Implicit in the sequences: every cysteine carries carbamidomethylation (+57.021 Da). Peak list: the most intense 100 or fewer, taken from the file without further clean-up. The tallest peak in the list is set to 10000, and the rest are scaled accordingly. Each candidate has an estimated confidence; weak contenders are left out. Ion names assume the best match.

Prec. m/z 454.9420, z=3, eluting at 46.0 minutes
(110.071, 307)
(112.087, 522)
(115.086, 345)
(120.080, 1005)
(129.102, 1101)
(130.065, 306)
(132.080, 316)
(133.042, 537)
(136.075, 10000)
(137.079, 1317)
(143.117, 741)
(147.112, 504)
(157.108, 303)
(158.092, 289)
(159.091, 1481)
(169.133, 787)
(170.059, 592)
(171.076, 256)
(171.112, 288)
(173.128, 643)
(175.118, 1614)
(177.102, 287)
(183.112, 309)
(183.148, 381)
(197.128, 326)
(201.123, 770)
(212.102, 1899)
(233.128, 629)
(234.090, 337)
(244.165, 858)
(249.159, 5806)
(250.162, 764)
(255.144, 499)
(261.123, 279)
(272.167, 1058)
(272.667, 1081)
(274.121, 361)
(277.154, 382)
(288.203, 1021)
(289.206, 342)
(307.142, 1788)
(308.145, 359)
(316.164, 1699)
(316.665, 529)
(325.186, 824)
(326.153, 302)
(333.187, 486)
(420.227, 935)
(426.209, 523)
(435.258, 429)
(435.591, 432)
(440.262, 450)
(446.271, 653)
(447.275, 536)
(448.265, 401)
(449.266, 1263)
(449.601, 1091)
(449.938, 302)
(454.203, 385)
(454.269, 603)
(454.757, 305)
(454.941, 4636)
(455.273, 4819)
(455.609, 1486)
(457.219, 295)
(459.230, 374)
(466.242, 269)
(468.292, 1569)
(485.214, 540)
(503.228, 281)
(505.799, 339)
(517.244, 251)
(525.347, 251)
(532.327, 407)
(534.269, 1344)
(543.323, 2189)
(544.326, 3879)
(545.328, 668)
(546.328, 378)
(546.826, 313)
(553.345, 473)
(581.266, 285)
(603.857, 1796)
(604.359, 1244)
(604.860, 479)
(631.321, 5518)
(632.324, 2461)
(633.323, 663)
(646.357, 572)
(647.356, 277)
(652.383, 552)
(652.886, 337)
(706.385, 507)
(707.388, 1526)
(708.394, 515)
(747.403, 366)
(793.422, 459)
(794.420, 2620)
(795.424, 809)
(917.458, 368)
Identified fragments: 112.087: immonium R-NH3, 157.108: y1-H2O, 158.092: y1-NH3, 159.091: immonium W, 175.118: y1, 255.144: y2-NH3, 272.167: y2, 440.262: b4, 448.265: b7²⁺, 449.266: parent-NH3³⁺, 449.601: parent-NH3³⁺ M+1, 449.938: parent-NH3³⁺ M+2, 454.941: parent³⁺, 455.273: parent³⁺ M+1, 455.609: parent³⁺ M+2, 468.292: y4, 505.799: y8²⁺, 525.347: a5, 553.345: b5, 603.857: y10²⁺, 604.359: y10²⁺ M+1, 604.860: y10²⁺ M+2
Call: RPVSIWRPVPR (90%)
Modified residues: none; Formula: C63H103N21O13; Theoretical neutral mass: 1361.8044 Da; Precursor mass error: -0.2 ppm; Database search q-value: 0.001; Order not fixed by the main ion series: P2-V3, W6-R7, P8-V9

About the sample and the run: The analysed material came from Arabidopsis thaliana. Experimental condition: genotype: PRR9:PRR9-GFP transgenic; material: seedlings; treatment: blue light 40 µmol m-2 s-1; time: 5 h blue light from ZT0 (ZT5); medium: MS medium with 3% sucrose; extract: GFP-Trap immunoprecipitation of PRR9-GFP, on-bead trypsin digest. Protease used: trypsin. Instrument: Orbitrap Fusion Lumos, HCD.